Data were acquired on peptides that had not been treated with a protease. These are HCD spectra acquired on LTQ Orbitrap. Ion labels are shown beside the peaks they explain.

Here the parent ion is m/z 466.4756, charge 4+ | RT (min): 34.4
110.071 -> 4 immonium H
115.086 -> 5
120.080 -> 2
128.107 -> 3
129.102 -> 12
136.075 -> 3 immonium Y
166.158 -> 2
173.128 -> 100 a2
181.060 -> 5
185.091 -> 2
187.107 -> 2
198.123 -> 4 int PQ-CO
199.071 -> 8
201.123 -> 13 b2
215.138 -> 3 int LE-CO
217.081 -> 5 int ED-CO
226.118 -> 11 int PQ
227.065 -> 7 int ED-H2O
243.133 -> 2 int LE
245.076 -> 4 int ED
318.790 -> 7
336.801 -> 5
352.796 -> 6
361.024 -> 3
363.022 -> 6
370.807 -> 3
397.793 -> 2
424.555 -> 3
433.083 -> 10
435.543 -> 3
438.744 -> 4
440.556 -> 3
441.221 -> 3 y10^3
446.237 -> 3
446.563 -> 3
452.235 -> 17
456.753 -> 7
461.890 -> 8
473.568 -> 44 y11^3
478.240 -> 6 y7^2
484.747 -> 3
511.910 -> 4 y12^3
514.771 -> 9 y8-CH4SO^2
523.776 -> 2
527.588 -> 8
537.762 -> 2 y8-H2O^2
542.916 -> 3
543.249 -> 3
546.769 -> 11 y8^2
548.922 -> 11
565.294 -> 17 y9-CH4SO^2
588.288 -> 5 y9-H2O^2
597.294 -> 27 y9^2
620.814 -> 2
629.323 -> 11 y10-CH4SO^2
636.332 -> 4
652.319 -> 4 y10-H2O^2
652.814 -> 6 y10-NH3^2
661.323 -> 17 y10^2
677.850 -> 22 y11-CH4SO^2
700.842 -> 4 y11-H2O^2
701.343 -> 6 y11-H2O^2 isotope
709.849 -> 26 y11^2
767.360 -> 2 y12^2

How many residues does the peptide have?
15 residues in total.

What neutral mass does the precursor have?
Applying (m/z − 1.00728) × 4 yields 1861.873 Da.

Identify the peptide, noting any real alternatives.
SLEDPQTHSNRIYRM(ox)
Match probability: 0.99

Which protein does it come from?
Heat shock protein HSP 90-beta (HSP90AB1, P08238), residues 669 to 683.

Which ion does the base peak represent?
What appears at m/z 173.128 is a2, namely the first 2 residues (SL), charge 1+, minus CO.

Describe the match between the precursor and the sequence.
From the calculated m/z, 466.4758, an error of -0.4 ppm follows.

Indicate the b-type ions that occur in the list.
b2.